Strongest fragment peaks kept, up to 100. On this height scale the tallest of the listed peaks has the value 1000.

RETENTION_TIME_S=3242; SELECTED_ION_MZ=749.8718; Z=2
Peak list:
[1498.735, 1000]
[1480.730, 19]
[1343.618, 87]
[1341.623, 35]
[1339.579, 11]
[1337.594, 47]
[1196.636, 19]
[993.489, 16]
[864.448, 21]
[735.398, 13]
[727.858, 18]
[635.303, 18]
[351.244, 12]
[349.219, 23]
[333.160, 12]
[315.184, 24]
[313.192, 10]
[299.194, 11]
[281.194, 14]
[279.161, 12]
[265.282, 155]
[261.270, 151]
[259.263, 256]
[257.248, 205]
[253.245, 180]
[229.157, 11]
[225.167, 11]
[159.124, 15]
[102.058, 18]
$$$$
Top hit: [Acetyl]-MEK[TMTpro]EEETTR
ID confidence: fairly high
Mods: acetylation on the N-terminus and a TMTpro tag on K3; Monoisotopic mass: 1497.7306 Da; Mass error: -1.0 ppm; Matched intensity: 45%; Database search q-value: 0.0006; Measured neutral mass: 1497.729 Da; Stretches of unproven order: M1-E2, E6-R9
Peak assignments: 1498.735 p; 864.448 b4; 1196.636 y7; 635.303 y5; 993.489 b5; 735.398 b3

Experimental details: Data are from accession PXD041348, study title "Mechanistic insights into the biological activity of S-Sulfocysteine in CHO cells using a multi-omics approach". The sample under study is from Cricetulus griseus. The sample: run type: fraction series; strain: CHO-K1 GS; material: cells; extract: tryptic peptides, high pH reversed-phase fraction; fraction: fraction 1. Digestion protease: trypsin. The mass spectrometer was timsTOF Pro.